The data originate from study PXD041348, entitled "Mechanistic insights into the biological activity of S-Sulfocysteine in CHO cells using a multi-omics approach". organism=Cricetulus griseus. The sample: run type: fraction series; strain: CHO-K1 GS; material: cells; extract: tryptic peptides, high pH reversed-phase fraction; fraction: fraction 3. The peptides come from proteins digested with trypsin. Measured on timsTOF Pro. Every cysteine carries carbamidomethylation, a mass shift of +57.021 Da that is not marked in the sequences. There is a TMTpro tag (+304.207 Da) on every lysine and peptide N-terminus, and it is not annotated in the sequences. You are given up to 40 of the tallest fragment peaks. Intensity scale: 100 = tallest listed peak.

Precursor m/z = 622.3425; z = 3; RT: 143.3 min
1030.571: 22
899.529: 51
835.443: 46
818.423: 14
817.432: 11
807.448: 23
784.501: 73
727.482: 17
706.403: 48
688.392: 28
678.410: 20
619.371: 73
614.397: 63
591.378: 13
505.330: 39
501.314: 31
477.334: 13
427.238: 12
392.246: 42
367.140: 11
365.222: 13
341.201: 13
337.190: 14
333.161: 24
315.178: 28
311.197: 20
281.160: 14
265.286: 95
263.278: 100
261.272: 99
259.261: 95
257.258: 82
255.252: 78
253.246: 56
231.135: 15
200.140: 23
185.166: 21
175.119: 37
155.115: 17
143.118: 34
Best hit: SLNSEMDGILVNLR
ID confidence: 0.99
Modified residues: only the fixed ones
Formula: C73[13C]7H138N20[15N]2O26S
Theoretical neutral mass: 1864.0049 Da
Explained intensity: 44%
Bonds covered: 11 of 13
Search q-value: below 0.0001
Source protein: Trifunctional enzyme subunit alpha, mitochondrial (Hadha, G3GXQ3)
Species: Cricetulus griseus
Peak annotations:
1030.571: 22 [y9+]
899.529: 51 [y8+]
835.443: 46 [b5+]
818.423: 14 [b5-NH3+]
817.432: 11 [b5-H2O+]
807.448: 23 [a5+]
784.501: 73 [y7+]
727.482: 17 [y6+]
706.403: 48 [b4+]
688.392: 28 [b4-H2O+]
678.410: 20 [a4+]
619.371: 73 [b3+]
614.397: 63 [y5+]
591.378: 13 [a3+]
505.330: 39 [b2+]
501.314: 31 [y4+]
477.334: 13 [a2+]
427.238: 12 [?]
392.246: 42 [b1+]
367.140: 11 [?]
365.222: 13 [?]
341.201: 13 [?]
337.190: 14 [?]
333.161: 24 [?]
315.178: 28 [?]
311.197: 20 [?]
281.160: 14 [?]
265.286: 95 [?]
263.278: 100 [?]
261.272: 99 [?]
259.261: 95 [?]
257.258: 82 [?]
255.252: 78 [?]
253.246: 56 [?]
231.135: 15 [?]
200.140: 23 [?]
185.166: 21 [?]
175.119: 37 [y1+]
155.115: 17 [?]
143.118: 34 [?]